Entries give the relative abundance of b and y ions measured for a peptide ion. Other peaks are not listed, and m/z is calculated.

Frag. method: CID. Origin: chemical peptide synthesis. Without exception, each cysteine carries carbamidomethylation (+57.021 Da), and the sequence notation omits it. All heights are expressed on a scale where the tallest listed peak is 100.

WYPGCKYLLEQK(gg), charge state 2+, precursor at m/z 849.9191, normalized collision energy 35
picco 261.1557: 3.0 y1; picco 350.1499: 2.0 b2; picco 389.2143: 4.0 y2; picco 518.2569: 3.0 y3; picco 534.7522: 1.0 b8^2
picco 631.3409: 6.0 y4; picco 675.3477: 100.0 y10^2; picco 719.8448: 4.0 b11^2; picco 744.4250: 3.0 y5; picco 756.8794: 4.0 y11^2
picco 792.3497: 1.0 b6; picco 907.4883: 2.0 y6; picco 1035.5834: 1.0 y7; picco 1068.4972: 4.0 b8; picco 1181.5812: 7.0 b9
picco 1252.6354: 2.0 y9; picco 1310.6238: 6.0 b10; picco 1349.6882: 19.0 y10; picco 1438.6824: 5.0 b11

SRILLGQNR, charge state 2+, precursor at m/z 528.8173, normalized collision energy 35
picco 175.1190: 50.6 y1; picco 237.6246: 4.7 y4^2; picco 244.1404: 34.1 b2; picco 289.1619: 9.4 y2; picco 294.1666: 3.5 y5^2
picco 320.7107: 21.2 b6^2; picco 350.7086: 1.2 y6^2; picco 357.2245: 12.9 b3; picco 407.2507: 7.1 y7^2; picco 417.2205: 22.4 y3
picco 441.7614: 37.6 b8^2; picco 470.3085: 51.8 b4; picco 474.2419: 100.0 y4; picco 485.3012: 32.9 y8^2; picco 583.3926: 68.2 b5
picco 587.3260: 68.2 y5; picco 640.4141: 23.5 b6; picco 700.4100: 82.4 y6; picco 768.4727: 35.3 b7; picco 813.4941: 96.5 y7
picco 882.5156: 49.4 b8

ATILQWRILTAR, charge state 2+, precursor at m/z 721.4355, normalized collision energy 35
picco 246.1561: 8.0 y2; picco 286.1761: 16.0 b3; picco 347.2037: 28.0 y3; picco 399.2602: 20.0 b4; picco 435.2532: 8.0 b7^2
picco 458.2798: 12.0 y7^2; picco 460.2878: 44.0 y4; picco 522.3091: 16.0 y8^2; picco 527.3188: 12.0 b5; picco 548.3373: 8.0 b9^2
picco 573.3719: 92.0 y5; picco 578.8511: 20.0 y9^2; picco 598.8611: 12.0 b10^2; picco 635.3931: 12.0 y10^2; picco 685.9170: 16.0 y11^2
picco 713.3981: 60.0 b6; picco 869.4992: 48.0 b7; picco 915.5523: 12.0 y7; picco 982.5833: 32.0 b8; picco 1043.6108: 8.0 y8
picco 1095.6674: 68.0 b9; picco 1196.7150: 24.0 b10; picco 1267.7521: 100.0 b11

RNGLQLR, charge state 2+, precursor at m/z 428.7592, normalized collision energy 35
picco 175.1190: 79.0 y1; picco 221.1321: 2.0 b4^2; picco 265.1765: 2.0 y4^2; picco 271.1513: 34.0 b2; picco 285.1613: 8.0 b5^2
picco 288.2030: 13.0 y2; picco 293.6872: 4.0 y5^2; picco 328.1728: 22.0 b3; picco 341.7034: 10.0 b6^2; picco 350.7086: 72.0 y6^2
picco 416.2616: 19.0 y3; picco 441.2568: 36.0 b4; picco 529.3456: 14.0 y4; picco 569.3154: 91.0 b5; picco 586.3671: 72.0 y5
picco 682.3995: 100.0 b6; picco 700.4100: 77.0 y6

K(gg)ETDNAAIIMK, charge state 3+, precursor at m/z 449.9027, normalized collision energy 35
picco 147.1128: 11.0 y1; picco 252.6644: 13.0 y4^2; picco 278.1533: 6.0 y2; picco 288.1829: 15.0 y5^2; picco 294.6348: 2.0 b4^2
picco 323.7014: 8.0 y6^2; picco 351.6563: 19.0 b5^2; picco 372.1878: 6.0 b2; picco 380.7229: 11.0 y7^2; picco 387.1748: 79.0 b6^2
picco 391.2374: 65.0 y3; picco 422.6934: 23.0 b7^2; picco 438.2364: 67.0 y8^2; picco 473.2354: 3.0 b3; picco 479.2354: 20.0 b8^2
picco 488.7602: 4.0 y9^2; picco 504.3214: 76.0 y4; picco 535.7775: 10.0 b9^2; picco 553.2816: 1.0 y10^2; picco 575.3585: 100.0 y5
picco 588.2624: 9.0 b4; picco 601.2977: 22.0 b10^2; picco 646.3956: 14.0 y6; picco 702.3053: 17.0 b5; picco 760.4386: 1.0 y7
picco 773.3424: 12.0 b6; picco 844.3795: 7.0 b7

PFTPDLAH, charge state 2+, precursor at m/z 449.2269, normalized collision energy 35
picco 156.0768: 26.2 y1; picco 227.1139: 8.2 y2; picco 228.1161: 6.6 y4^2; picco 245.1284: 47.5 b2; picco 327.1663: 4.9 y6^2
picco 340.1979: 19.7 y3; picco 346.1761: 49.2 b3; picco 400.7005: 32.8 y7^2; picco 443.2289: 50.8 b4; picco 552.2776: 78.7 y5
picco 558.2559: 19.7 b5; picco 653.3253: 100.0 y6; picco 671.3399: 1.6 b6; picco 742.3770: 14.8 b7; picco 800.3937: 14.8 y7

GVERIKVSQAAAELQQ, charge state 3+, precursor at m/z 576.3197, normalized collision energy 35
picco 275.1350: 2.1 y2; picco 388.2191: 2.1 y3; picco 534.8116: 1.1 b10^2; picco 555.3250: 2.1 b5; picco 605.8488: 7.4 b12^2
picco 670.3701: 14.9 b13^2; picco 726.9121: 40.4 b14^2; picco 782.4883: 7.4 b7; picco 790.9414: 100.0 b15^2